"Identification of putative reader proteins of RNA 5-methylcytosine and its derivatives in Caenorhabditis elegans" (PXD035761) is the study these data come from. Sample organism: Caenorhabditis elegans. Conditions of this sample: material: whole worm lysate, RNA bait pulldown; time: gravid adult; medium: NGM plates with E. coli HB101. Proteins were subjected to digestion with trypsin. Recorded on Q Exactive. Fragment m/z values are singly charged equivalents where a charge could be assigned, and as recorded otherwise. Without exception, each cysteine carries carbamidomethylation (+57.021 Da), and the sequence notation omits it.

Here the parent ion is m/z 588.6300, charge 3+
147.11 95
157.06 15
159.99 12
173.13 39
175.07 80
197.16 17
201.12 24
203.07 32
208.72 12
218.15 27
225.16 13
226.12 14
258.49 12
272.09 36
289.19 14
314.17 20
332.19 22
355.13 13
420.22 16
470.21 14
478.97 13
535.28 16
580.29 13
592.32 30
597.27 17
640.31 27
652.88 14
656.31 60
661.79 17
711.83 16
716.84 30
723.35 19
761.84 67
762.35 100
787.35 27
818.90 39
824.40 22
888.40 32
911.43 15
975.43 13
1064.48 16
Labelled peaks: y1 147.11, y3 332.19, y9 1064.48, y10++ 597.27, y11++ 661.79, y13++ 761.84, b12++ 716.84, b2-NH3 225.16
Top candidate: KLTVEECRPFGDANK
Estimated probability: 85%
Mods: only the fixed ones | Formula: C75H122N22O25S | Theoretical neutral mass: 1762.8672 Da | Share of listed intensity explained: 25% | Species: Caenorhabditis elegans | Neutral mass: 1762.868 Da | Residues whose order the peaks leave open: K1-L2, T3-V4, C7-D12, A13-N14